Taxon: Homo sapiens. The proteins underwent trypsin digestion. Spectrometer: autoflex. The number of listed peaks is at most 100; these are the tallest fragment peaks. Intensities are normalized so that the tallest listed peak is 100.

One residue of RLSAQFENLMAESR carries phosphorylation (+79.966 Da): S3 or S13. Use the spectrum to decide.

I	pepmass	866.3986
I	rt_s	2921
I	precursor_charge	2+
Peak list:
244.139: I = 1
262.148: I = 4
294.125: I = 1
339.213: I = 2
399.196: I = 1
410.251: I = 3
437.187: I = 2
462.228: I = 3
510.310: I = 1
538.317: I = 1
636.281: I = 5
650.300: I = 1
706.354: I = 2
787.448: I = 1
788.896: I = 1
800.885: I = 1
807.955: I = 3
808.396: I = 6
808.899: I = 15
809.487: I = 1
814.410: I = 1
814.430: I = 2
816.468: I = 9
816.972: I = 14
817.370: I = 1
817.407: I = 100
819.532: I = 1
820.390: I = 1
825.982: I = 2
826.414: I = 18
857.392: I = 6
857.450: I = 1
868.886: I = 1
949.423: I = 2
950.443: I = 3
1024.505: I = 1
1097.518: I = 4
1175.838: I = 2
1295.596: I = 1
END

RLS[+79.9663]AQFENLMAESR, modified at S3. y2 at 262.148, y4 at 462.228 and b5 at 636.281 will fit S3 but will not fit S13.

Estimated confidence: 99%
Identified fragments: [(262.148, "y2"), (462.228, "y4"), (706.354, "y6"), (820.390, "y7"), (1295.596, "y11"), (437.187, "b3"), (636.281, "b5"), (244.139, "y2-H2O"), (339.213, "b3-H3PO4"), (410.251, "b4-H3PO4"), (814.410, "b7-H3PO4"), (817.407, "prec-H3PO4^2+"), (857.392, "prec-H2O^2+")]